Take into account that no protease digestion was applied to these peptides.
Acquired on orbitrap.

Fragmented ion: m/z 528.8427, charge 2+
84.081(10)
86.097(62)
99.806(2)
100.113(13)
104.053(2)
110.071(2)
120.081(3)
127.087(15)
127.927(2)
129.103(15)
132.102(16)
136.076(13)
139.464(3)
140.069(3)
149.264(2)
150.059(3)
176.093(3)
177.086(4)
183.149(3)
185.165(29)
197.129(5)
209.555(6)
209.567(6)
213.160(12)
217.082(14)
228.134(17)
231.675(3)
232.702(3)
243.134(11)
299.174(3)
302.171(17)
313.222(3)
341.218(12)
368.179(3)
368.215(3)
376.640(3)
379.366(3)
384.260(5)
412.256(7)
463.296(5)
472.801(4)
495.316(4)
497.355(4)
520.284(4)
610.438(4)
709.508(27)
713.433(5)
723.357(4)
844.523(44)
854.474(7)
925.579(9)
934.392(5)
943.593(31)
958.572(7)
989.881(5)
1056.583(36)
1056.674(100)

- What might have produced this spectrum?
  IVKRLVSEL
Probability correct: 99%
Other candidates: none close

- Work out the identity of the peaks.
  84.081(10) imm. K-NH3
86.097(62) imm. L/I
99.806(2) n/a
100.113(13) n/a
104.053(2) n/a
110.071(2) n/a
120.081(3) n/a
127.087(15) n/a
127.927(2) n/a
129.103(15) n/a
132.102(16) y_1
136.076(13) n/a
139.464(3) n/a
140.069(3) n/a
149.264(2) n/a
150.059(3) n/a
176.093(3) n/a
177.086(4) n/a
183.149(3) n/a
185.165(29) a_2
197.129(5) n/a
209.555(6) n/a
209.567(6) n/a
213.160(12) b_2
217.082(14) n/a
228.134(17) n/a
231.675(3) n/a
232.702(3) n/a
243.134(11) y_2-H2O
299.174(3) n/a
302.171(17) n/a
313.222(3) n/a
341.218(12) n/a
368.179(3) n/a
368.215(3) n/a
376.640(3) n/a
379.366(3) n/a
384.260(5) n/a
412.256(7) n/a
463.296(5) b_8++
472.801(4) n/a
495.316(4) n/a
497.355(4) b_4
520.284(4) n/a
610.438(4) b_5
709.508(27) b_6
713.433(5) n/a
723.357(4) n/a
844.523(44) y_7
854.474(7) n/a
925.579(9) b_8
934.392(5) n/a
943.593(31) y_8
958.572(7) n/a
989.881(5) n/a
1056.583(36) n/a
1056.674(100) prec

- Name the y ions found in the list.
  y1, y7 and y8.

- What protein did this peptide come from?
  Utrophin (UTRN, P46939), residues 1689 to 1697.

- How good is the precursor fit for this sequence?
  The error is +0.5 ppm, given a calculated m/z of 528.8424.

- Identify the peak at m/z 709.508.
  At m/z 709.508: b_6, corresponding to the first 6 residues (IVKRLV), charge 1+.